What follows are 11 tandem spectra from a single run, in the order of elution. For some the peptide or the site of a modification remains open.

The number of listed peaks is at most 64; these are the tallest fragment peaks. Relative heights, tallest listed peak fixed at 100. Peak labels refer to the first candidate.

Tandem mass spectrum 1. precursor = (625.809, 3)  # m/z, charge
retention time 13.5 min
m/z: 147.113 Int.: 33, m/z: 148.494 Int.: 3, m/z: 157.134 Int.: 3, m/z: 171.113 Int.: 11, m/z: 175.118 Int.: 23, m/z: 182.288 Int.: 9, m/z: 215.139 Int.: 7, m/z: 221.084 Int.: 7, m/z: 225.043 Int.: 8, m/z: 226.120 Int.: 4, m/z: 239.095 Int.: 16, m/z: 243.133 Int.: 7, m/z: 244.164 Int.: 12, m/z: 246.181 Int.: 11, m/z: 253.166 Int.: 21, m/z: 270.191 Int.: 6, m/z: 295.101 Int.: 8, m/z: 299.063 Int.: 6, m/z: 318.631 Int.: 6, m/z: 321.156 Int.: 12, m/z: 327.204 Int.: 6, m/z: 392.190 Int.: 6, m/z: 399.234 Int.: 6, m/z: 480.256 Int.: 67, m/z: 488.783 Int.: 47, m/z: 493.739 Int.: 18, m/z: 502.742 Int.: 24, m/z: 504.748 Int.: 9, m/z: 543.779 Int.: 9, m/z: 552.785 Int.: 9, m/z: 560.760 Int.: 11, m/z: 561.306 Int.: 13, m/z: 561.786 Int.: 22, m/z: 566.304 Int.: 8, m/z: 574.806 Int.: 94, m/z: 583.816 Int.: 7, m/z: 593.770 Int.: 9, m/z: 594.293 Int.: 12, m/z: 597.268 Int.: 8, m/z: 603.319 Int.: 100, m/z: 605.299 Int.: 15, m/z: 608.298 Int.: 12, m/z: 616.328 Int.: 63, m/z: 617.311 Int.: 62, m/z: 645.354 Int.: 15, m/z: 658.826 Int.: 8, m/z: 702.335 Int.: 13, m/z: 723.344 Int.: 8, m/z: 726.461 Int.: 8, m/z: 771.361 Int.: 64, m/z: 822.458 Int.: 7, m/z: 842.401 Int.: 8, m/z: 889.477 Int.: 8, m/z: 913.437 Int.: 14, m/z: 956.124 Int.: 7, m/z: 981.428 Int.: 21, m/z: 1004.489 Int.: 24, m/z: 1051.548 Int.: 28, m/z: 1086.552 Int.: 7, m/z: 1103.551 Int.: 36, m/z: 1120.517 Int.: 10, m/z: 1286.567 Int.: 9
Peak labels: none
Assignment: not identified

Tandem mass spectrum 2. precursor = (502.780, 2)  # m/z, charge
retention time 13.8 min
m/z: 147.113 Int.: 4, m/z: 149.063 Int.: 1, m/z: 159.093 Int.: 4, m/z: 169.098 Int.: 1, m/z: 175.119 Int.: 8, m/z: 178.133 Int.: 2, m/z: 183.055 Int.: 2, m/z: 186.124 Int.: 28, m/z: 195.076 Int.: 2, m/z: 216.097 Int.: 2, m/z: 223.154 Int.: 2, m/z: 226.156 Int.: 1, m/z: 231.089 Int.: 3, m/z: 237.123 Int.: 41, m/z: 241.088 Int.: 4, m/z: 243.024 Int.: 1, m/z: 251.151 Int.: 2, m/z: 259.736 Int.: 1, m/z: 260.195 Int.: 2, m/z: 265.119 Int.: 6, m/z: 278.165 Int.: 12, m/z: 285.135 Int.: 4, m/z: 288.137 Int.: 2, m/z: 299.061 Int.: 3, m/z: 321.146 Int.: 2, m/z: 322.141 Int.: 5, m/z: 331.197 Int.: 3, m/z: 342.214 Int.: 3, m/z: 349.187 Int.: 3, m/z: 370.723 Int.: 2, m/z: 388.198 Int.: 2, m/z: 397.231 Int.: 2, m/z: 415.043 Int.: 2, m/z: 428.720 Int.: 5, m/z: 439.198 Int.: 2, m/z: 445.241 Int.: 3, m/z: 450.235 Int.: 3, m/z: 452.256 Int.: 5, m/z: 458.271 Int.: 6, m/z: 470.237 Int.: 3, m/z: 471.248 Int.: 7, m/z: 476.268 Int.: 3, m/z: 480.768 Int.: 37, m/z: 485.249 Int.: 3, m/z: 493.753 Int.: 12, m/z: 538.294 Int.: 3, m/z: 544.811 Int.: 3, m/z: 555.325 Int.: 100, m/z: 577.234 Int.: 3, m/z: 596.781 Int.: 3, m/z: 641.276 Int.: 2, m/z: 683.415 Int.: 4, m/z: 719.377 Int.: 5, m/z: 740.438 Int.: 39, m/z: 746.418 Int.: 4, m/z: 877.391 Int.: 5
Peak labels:
- y1 +R, 175.119
- y4 +PVS, 458.271
- y5 +P, 555.325
- y5(2+), 278.165
- y6 +K, 683.415
- y6(2+), 342.214
- y7 +G, 740.438
- y7(2+), 370.723
- y8(2+) +Y, 452.256
- b2 +TY, 265.119
- b3 +G, 322.141
- b4 +K, 450.235
- y5-17, 538.294
- a2, 237.123
- int GK, 186.124
- int KP, 226.156
- int YGK, 349.187
Assignment: TYGKPPVSR
Probability: 95%
Modified residues: none; Bond coverage: 6 of 8; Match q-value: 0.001

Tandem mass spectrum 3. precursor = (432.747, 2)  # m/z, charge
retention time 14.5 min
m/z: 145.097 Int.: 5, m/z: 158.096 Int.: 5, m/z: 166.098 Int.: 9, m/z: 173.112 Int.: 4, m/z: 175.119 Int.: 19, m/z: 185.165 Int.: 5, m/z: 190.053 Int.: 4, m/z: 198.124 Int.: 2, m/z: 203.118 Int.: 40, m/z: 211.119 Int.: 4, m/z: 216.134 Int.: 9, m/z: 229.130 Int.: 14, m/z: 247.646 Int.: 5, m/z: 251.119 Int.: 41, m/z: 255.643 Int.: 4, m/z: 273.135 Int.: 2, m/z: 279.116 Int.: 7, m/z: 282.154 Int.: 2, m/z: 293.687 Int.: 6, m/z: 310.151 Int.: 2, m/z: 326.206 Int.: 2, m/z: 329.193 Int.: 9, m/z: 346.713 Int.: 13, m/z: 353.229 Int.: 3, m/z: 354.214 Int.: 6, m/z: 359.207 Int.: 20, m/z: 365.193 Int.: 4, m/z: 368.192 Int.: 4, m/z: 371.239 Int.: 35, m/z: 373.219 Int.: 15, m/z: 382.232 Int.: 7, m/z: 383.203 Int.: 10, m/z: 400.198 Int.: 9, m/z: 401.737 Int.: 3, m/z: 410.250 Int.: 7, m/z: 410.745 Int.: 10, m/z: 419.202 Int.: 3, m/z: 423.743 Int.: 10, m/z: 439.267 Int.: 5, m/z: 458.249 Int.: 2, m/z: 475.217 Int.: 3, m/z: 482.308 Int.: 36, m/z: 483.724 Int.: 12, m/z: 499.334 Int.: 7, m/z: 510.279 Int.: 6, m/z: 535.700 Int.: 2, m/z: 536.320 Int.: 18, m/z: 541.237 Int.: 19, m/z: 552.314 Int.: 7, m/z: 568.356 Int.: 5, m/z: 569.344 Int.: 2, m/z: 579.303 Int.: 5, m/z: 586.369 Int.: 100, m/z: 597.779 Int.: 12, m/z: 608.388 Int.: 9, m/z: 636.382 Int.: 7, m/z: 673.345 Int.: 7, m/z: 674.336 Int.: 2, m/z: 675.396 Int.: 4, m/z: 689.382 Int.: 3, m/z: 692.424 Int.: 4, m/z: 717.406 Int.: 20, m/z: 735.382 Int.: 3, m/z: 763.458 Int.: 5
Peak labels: none
Assignment: not identified

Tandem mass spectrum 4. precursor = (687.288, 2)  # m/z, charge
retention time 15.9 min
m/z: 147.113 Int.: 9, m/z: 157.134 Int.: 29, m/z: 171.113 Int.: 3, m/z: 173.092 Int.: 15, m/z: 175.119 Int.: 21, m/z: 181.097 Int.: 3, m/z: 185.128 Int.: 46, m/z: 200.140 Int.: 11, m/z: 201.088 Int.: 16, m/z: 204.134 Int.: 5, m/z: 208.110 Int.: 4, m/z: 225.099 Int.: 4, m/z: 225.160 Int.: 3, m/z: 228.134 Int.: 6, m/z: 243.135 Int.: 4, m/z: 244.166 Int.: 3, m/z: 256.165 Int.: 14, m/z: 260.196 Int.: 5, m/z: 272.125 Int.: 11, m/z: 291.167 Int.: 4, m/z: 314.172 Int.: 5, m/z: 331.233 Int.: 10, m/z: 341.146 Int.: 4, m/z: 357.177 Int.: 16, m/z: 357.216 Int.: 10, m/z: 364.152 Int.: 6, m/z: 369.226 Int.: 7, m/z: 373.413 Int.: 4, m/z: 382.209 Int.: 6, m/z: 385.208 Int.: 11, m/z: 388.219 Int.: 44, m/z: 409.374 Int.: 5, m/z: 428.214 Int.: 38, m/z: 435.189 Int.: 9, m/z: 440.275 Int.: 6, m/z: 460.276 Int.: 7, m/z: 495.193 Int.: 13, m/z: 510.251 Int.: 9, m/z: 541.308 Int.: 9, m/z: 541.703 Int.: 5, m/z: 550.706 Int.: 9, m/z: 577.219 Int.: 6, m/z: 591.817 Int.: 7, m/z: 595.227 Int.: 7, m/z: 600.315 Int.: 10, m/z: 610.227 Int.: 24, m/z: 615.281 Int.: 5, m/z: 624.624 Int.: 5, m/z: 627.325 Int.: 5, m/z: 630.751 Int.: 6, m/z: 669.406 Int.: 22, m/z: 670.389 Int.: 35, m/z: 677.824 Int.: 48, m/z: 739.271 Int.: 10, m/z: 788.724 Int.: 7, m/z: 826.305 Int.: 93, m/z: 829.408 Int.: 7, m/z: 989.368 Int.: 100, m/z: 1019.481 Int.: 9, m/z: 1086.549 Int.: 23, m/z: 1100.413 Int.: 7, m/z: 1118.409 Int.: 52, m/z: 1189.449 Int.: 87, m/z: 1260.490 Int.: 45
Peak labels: none
Assignment: unknown

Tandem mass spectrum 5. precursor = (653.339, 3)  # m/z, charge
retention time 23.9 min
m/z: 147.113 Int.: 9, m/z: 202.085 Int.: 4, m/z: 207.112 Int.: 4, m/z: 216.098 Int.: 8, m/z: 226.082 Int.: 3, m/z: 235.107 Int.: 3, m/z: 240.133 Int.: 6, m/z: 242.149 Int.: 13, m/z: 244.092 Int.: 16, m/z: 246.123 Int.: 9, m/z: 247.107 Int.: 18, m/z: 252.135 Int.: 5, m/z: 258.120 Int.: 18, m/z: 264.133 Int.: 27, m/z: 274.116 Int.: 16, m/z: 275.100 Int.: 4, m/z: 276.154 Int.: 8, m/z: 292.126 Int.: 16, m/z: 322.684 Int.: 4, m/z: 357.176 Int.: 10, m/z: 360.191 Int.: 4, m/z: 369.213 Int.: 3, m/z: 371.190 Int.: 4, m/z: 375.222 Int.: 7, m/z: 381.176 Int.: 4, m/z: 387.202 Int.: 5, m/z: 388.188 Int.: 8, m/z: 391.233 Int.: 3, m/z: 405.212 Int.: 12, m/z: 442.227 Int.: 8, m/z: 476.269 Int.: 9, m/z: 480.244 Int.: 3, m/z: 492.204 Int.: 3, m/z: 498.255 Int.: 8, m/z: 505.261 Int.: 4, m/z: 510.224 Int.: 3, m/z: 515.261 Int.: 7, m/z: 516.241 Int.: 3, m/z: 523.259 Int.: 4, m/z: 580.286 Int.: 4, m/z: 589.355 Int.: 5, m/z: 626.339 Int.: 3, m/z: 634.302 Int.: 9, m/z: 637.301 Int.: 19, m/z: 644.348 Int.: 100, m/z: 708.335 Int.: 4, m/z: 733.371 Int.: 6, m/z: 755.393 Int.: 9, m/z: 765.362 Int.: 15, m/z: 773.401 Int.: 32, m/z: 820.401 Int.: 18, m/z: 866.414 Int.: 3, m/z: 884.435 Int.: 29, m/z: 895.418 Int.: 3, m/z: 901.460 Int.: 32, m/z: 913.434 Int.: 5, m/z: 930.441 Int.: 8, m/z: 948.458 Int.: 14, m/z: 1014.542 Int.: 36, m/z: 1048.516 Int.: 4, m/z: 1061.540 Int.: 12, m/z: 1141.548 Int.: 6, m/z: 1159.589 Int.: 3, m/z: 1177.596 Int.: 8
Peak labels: none
Assignment: no confident match
Some peaks fit a peptide that may have been co-isolated: NELQSVEAESAK, 2+, precursor 652.82. Ions: y1 147.113, b2 244.092, b3 357.176, y5 505.261, y6 634.302, y7 733.371, y8 820.401, y9 948.458

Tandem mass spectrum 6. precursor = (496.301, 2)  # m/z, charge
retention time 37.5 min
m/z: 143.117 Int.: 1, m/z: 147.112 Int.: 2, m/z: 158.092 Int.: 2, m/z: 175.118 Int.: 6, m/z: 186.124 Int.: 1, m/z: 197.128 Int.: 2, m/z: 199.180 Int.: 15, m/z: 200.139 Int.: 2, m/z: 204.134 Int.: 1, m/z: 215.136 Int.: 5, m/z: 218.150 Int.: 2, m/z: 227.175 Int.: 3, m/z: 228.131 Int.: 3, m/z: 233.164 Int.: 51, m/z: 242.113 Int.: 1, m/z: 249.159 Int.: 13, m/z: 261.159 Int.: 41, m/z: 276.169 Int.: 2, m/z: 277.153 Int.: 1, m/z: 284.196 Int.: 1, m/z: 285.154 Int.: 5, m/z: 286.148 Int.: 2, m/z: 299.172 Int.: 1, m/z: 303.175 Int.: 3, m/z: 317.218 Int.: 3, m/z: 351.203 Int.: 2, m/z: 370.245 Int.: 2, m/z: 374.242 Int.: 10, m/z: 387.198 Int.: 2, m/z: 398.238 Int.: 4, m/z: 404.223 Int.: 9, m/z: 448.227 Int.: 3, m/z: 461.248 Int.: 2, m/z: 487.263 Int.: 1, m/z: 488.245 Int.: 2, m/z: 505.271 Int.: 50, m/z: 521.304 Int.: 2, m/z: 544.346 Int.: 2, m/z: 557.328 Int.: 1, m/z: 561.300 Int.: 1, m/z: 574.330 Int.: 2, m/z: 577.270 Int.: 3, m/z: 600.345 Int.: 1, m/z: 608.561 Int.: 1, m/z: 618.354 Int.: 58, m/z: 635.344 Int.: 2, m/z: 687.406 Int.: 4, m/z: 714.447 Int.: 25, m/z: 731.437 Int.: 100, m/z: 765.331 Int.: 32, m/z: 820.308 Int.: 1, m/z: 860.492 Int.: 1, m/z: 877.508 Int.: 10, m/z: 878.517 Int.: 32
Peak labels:
- y1 +K, 147.112
- y5, 618.354
- y6 +L, 731.437
- y7 +F, 878.517
- b2 +LF, 261.159
- b3 +L, 374.242
- b4 +F, 521.304
- b5 +N, 635.344
- a2, 233.164
- int NL-28, 200.139
- int NL, 228.131
Assignment: LFLFNLPK
Probability: 80%

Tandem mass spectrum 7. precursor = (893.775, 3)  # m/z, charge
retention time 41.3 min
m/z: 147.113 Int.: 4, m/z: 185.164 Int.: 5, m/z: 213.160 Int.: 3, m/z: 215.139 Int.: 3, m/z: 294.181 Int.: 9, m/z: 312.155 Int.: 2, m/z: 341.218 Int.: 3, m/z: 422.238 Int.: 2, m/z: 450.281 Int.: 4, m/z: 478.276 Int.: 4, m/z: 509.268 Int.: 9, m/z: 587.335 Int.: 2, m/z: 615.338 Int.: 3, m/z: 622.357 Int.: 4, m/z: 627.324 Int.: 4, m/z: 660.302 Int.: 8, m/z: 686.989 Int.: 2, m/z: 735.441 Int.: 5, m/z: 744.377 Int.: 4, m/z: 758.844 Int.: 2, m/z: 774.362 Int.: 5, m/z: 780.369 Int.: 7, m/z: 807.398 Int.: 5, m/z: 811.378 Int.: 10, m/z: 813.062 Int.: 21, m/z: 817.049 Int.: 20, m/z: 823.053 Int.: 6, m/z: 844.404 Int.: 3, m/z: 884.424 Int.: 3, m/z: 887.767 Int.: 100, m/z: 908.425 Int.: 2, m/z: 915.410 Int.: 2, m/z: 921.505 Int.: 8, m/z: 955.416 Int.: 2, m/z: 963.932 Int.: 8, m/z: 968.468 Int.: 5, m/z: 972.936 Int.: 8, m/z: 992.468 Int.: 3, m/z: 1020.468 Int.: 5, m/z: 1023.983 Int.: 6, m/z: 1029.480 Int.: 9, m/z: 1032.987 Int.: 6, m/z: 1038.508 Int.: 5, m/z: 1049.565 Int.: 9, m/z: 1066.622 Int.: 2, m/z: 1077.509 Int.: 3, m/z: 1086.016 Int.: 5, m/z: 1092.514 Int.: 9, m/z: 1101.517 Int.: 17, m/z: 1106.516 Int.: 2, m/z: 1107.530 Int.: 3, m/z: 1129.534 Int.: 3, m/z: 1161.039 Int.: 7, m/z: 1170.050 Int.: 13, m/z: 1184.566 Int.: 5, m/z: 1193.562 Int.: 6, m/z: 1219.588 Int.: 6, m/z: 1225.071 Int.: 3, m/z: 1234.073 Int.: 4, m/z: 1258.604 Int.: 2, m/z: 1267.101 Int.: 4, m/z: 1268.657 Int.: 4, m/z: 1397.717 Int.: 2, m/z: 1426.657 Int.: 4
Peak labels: none
Assignment: no confident match

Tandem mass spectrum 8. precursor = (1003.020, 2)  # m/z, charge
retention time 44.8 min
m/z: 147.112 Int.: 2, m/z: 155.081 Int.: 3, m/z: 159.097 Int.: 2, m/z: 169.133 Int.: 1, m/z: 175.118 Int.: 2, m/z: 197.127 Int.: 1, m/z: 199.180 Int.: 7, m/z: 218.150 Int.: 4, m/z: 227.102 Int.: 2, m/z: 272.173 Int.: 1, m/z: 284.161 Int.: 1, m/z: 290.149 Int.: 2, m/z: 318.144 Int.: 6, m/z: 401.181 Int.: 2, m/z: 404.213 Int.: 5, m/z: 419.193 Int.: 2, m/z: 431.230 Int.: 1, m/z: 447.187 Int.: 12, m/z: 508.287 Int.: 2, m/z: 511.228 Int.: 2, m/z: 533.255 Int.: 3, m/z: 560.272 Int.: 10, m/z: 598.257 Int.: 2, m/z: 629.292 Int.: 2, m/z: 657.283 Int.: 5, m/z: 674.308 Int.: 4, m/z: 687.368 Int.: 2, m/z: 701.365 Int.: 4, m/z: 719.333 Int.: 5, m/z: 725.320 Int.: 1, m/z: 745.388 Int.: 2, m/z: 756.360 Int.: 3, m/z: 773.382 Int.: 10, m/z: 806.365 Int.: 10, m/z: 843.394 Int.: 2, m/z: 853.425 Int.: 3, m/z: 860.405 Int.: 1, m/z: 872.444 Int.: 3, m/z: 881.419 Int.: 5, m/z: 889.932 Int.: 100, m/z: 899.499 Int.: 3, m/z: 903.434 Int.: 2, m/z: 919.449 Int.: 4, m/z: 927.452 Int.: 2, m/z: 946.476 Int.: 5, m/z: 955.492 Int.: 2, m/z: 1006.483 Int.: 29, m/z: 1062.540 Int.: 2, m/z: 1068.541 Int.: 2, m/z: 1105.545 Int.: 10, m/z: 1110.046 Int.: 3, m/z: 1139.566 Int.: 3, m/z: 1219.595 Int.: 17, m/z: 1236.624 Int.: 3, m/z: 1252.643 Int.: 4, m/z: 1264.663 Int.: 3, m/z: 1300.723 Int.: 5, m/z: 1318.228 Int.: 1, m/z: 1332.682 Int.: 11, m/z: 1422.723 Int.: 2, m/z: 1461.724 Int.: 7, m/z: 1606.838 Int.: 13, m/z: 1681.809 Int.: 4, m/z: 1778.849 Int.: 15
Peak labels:
- y1 +K, 147.112
- y2 +A, 218.150
- y4 +GE, 404.213
- y5 +E, 533.255
- y6 +W, 719.333
- y7 +S, 806.365
- y8 +L, 919.449
- y9 +S, 1006.483
- y10 +V, 1105.545
- y11 +N, 1219.595
- y12 +L, 1332.682
- y13 +E, 1461.724
- y15 +GY, 1681.809
- y16 +P, 1778.849
- y16(2+), 889.932
- y17(2+) +I, 946.476
- y16-17(2+), 881.419
- a2, 199.180
- int PG, 155.081
- int PGY, 318.144
- int IPGY, 431.230
- int PGYE, 447.187
- int PGYEL, 560.272
Assignment: IIPGYELNVSLSWEGEAK
Probability: 99%
Modified residues: none; Bond coverage: 15 of 17; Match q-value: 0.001

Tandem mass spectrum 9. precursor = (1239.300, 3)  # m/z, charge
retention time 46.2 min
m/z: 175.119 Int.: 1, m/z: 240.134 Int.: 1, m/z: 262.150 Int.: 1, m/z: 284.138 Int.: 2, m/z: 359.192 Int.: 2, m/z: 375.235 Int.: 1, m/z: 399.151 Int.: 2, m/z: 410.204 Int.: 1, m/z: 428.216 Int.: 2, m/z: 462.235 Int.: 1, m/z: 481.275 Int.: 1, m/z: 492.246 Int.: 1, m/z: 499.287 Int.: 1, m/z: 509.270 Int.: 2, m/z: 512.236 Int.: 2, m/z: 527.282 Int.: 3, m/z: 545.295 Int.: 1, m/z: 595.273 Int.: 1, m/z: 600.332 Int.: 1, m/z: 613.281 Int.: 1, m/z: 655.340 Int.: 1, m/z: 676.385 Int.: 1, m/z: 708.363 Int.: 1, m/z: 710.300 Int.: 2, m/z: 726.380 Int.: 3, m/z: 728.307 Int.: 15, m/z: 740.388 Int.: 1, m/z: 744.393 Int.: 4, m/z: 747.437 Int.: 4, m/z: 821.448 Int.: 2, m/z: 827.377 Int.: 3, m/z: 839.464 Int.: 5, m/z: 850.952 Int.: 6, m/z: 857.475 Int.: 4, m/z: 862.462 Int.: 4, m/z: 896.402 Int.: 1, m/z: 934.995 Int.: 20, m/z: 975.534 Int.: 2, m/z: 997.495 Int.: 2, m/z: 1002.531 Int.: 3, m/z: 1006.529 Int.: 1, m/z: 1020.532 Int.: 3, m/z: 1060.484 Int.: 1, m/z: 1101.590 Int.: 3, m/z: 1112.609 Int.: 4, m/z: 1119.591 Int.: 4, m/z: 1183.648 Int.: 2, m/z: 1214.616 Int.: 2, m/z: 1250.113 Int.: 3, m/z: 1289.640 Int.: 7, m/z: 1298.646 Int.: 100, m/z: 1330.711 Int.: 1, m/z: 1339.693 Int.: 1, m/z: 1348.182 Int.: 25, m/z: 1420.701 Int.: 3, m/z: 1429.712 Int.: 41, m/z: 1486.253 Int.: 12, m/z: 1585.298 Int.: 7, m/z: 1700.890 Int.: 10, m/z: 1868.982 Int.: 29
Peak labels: none
Assignment: no peptide assigned

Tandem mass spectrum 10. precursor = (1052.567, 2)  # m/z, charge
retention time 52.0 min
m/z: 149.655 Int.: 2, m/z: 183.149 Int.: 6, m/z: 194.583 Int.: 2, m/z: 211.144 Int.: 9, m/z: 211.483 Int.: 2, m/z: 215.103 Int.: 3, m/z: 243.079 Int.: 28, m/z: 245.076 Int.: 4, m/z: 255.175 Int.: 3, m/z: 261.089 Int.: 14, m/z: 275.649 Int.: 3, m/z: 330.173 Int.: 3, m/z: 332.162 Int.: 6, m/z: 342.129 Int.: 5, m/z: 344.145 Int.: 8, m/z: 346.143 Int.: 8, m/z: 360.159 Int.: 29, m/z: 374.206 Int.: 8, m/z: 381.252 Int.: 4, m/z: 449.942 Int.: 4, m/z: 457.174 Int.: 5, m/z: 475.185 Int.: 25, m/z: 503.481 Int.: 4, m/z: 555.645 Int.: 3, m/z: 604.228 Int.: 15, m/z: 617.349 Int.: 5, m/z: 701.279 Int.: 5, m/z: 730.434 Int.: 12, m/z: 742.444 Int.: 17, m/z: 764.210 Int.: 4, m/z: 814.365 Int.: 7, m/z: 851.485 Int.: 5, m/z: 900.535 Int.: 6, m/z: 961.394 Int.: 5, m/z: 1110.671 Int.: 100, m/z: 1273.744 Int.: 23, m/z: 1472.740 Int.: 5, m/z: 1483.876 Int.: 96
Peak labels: none
Assignment: no confident match

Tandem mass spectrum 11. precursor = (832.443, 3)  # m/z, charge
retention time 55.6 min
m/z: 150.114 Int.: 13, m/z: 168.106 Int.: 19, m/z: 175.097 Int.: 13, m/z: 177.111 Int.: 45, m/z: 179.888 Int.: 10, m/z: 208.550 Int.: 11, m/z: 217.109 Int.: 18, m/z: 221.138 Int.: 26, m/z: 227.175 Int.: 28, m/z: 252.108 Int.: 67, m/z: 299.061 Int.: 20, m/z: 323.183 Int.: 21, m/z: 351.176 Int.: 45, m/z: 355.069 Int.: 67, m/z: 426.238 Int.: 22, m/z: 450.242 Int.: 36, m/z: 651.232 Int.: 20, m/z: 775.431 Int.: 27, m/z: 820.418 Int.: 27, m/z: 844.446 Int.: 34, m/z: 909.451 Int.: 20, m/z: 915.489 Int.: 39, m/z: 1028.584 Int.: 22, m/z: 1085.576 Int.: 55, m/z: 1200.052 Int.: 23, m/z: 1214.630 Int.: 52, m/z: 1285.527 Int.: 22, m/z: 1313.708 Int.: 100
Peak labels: none
Assignment: unknown

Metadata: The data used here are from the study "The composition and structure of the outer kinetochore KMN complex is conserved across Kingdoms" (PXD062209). Biological source: Arabidopsis thaliana. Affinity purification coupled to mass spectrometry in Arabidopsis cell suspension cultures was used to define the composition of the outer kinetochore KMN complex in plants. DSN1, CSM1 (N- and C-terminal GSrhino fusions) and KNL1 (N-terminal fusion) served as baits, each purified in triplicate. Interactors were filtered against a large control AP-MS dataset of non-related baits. Digestion protease: trypsin. Acquisition was done on Q Exactive.